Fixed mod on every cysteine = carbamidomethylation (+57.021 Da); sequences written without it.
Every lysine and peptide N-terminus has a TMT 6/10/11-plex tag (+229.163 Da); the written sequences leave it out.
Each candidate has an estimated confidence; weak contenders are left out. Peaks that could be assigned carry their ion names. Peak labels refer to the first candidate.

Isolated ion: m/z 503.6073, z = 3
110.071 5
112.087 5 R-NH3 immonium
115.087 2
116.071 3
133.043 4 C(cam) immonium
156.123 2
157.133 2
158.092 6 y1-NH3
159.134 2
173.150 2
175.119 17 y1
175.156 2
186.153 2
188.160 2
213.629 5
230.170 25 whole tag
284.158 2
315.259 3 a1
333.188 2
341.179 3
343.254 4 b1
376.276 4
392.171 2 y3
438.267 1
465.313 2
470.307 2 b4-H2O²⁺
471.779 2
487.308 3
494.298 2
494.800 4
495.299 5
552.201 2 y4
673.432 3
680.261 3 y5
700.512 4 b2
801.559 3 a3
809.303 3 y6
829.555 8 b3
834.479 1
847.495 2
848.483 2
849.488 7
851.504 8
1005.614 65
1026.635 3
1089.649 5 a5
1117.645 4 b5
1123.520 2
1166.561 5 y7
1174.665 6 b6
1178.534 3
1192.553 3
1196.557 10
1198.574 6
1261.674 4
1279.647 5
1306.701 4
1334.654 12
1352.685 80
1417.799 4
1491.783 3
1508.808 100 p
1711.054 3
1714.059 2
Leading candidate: LKEQCGCR
Match probability: 90%
Modified residues: only the fixed ones; Theoretical neutral mass: 1507.8005 Da; Explained intensity: 42%; Backbone bonds with an ion: 7 of 7; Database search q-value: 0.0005; Precursor neutral mass: 1507.800 Da; Order not shown by the fragments: none

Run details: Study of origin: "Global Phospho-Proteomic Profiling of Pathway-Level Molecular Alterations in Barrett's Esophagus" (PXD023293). The biological material was derived from Homo sapiens. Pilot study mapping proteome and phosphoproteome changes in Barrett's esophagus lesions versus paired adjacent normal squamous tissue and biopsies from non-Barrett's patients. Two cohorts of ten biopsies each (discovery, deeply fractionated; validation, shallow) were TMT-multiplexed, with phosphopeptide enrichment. Experimental condition: material: esophageal biopsy; multiplexed: Barrett's esophagus, paired adjacent normal and non-Barrett's control biopsies. The digest was prepared with trypsin. Spectra from Q Exactive HF-X. Processing: isotope clusters collapsed and converted to charge 1; other peaks left as measured.